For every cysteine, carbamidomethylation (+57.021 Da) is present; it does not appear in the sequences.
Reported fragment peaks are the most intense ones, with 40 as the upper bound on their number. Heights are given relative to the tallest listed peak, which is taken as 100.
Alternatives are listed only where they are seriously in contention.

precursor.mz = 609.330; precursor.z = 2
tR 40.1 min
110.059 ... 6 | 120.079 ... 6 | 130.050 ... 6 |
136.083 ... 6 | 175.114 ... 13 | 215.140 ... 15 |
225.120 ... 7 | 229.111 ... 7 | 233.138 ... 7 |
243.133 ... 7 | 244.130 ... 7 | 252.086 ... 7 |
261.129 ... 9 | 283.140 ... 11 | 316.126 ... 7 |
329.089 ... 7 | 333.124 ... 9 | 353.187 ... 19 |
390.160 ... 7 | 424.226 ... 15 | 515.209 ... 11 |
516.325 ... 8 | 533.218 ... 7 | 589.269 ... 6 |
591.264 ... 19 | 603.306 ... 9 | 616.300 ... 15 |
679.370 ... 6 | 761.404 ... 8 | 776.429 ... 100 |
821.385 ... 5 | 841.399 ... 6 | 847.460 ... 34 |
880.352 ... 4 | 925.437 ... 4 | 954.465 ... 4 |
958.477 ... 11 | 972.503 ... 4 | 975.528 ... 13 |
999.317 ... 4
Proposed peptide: EIQAPYELVR (highly likely)
Calculated mass: 1216.6452 Da | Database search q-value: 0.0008
Fragment ions: 776.429 (y6); 847.460 (y7); 353.187 (b3-H2O); 215.140 (a2); 424.226 (b4-H2O); 975.528 (y8); 225.120 (b2-H2O); 243.133 (b2); 679.370 (y5)

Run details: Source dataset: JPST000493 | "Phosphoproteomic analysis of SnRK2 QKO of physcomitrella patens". Recorded for this sample: organism: Physcomitrella patens. Proteins were proteolysed with trypsin. The instrument used was TripleTOF 5600.